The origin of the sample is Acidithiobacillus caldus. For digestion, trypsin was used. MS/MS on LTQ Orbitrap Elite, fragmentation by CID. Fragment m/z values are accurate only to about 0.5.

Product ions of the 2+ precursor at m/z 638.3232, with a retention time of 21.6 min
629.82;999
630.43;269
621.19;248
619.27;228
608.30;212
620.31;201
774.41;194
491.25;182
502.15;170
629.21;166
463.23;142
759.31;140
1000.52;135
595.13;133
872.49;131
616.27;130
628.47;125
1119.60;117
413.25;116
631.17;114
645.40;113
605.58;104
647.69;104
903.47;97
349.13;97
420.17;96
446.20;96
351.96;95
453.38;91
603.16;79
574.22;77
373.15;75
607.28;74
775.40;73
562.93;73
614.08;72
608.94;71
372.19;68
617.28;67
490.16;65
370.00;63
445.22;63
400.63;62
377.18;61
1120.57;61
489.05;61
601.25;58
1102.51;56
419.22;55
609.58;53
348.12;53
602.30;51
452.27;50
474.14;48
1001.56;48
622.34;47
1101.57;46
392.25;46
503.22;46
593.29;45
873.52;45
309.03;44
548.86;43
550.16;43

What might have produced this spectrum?
RSEEEQLQTR (99%)

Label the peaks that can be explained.
  645.40 y5
  774.41 y6
  903.47 y7
  452.27 y7^2+
  1119.60 y9
  373.15 b3
  502.15 b4
  631.17 b5
  759.31 b6
  872.49 b7
  1000.52 b8
  1102.51 y9-NH3
  629.21 parent-H2O^2+
  503.22 b4 isotope
  775.40 y6 isotope
  873.52 b7 isotope
  1001.56 b8 isotope
  1120.57 y9 isotope

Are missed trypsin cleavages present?
The missed-cleavage count is 1, with no cut after R1.

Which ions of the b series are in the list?
b3, b4, b5, b6, b7 and b8.

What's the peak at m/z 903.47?
m/z 903.47 is identified as y7, representing the last 7 residues (EEQLQTR), charge 1+.